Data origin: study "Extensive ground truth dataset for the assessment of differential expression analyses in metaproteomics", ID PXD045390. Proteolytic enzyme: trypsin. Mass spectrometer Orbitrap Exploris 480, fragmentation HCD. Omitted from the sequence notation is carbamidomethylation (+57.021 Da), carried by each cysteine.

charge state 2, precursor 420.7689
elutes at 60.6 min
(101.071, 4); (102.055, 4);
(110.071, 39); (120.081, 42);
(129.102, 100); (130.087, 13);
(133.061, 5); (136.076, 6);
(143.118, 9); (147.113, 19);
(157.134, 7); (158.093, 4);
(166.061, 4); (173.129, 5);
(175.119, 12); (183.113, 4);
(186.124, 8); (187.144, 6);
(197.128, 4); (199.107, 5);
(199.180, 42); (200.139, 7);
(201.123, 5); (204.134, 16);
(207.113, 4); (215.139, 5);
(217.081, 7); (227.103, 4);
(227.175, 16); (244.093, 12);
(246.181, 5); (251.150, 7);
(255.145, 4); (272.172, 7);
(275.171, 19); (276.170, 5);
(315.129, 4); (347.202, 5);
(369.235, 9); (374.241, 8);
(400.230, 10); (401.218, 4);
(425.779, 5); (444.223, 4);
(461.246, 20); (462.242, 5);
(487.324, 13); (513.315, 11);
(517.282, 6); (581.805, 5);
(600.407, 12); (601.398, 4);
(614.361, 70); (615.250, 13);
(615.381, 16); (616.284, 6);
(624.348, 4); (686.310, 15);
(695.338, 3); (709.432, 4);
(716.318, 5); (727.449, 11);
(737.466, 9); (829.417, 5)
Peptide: LLTIQPR
ID confidence: confident
Modifications: none
Calculated monoisotopic mass: 839.5229 Da
Error: +0.4 ppm
Backbone bonds with an ion: 6 of 6
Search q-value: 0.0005
Observed mass: 839.523 Da
Order not fixed by the main ion series: none
Annotated peaks:
175.119 y1
272.172 y2
400.230 y3
513.315 y4
614.361 y5
727.449 y6
227.175 b2
158.093 y1-NH3
255.145 y2-NH3
709.432 y6-H2O
199.180 a2
101.071 imm(Q)
Further peaks fit a co-eluting peptide: IAKDQASDIHILVAGK [z=4] - y1 147.113, y2 204.134, y3 275.171, y4 374.241, y5 487.324, y6 600.407, y7 737.466